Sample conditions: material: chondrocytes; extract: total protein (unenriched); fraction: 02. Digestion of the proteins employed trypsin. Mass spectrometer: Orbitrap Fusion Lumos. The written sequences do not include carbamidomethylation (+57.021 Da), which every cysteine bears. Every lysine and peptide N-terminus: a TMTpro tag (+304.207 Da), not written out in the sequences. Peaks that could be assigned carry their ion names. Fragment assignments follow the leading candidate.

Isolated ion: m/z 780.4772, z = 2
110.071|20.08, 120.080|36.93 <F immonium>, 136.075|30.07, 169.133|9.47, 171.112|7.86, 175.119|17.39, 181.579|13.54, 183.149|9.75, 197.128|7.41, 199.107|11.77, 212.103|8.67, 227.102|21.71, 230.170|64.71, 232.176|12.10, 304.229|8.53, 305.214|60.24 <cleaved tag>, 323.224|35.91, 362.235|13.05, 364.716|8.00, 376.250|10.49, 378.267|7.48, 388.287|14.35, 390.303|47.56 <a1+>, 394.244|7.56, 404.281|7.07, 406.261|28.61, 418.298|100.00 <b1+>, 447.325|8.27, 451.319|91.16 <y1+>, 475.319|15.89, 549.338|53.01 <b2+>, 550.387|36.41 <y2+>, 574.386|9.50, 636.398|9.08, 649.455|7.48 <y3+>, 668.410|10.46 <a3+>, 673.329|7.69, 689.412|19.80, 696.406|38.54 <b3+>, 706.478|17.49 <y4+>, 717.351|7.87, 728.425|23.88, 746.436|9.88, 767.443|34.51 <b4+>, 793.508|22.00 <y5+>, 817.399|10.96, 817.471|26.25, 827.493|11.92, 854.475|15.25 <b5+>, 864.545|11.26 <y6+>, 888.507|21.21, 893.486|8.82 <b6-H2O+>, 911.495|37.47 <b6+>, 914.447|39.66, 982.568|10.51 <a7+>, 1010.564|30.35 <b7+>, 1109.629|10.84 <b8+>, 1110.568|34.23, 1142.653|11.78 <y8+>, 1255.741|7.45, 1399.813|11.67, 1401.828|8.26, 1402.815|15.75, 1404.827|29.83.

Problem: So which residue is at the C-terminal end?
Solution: Lysine (K).

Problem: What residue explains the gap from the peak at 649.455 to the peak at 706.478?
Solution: Taking the difference yields 57.023, in agreement with glycine (G), residue mass 57.021.

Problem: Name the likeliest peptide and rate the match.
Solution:
- LMFASGVVK (99%)

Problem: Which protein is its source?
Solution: Lipase maturation factor 2 (Lmf2, Q8C3X8), residues 177 to 185.

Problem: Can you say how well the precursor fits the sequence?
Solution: Theory gives m/z 780.4774; the error is then -0.2 ppm.

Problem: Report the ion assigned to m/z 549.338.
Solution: Assignment for m/z 549.338: b2+, i.e. the first 2 residues (LM), charge 1+.

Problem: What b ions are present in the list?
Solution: b1, b2, b3, b4, b5, b6, b7 and b8.